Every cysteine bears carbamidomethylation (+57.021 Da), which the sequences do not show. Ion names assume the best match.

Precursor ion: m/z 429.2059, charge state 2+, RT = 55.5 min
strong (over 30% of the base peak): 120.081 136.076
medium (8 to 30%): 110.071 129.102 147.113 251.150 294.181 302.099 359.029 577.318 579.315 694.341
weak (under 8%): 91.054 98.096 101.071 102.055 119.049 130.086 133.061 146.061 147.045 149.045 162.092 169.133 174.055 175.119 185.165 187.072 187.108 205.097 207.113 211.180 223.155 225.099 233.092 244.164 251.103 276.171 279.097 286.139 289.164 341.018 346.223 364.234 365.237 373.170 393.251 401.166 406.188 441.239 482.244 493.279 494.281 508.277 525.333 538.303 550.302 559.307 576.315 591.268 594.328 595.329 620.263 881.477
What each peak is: 147.113 y1 +K | 294.181 y2 +F | 393.251 y3 +V | 508.277 y4 +D | 579.315 y5 +A | 694.341 y6 +D | 279.097 b2 +YD | 129.102 y1-H2O | 130.086 y1-NH3 | 276.171 y2-H2O | 251.103 a2 | 187.072 int DA | 286.139 int ADV | 302.099 int DAD | 401.166 int DADV | 120.081 immonium F | 136.076 immonium Y
Ranking:
1. YDADVFK (99%)
Mods: none
Chemical formula: C40H56N8O13
Theoretical neutral mass: 856.3967 Da
Cleavages seen: 6 of 6
Source protein: GMP synthase (glutamine-hydrolyzing) (A0A8R1WHW2)
Position in protein: 84-90

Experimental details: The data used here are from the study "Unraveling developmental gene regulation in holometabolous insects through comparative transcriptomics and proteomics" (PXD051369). Sample: Bombyx mori. Sample details: material: whole animal; time: egg, freshly laid (white); stage: egg. Enzymatic digestion was performed using trypsin. Instrument: Orbitrap Exploris 480, HCD.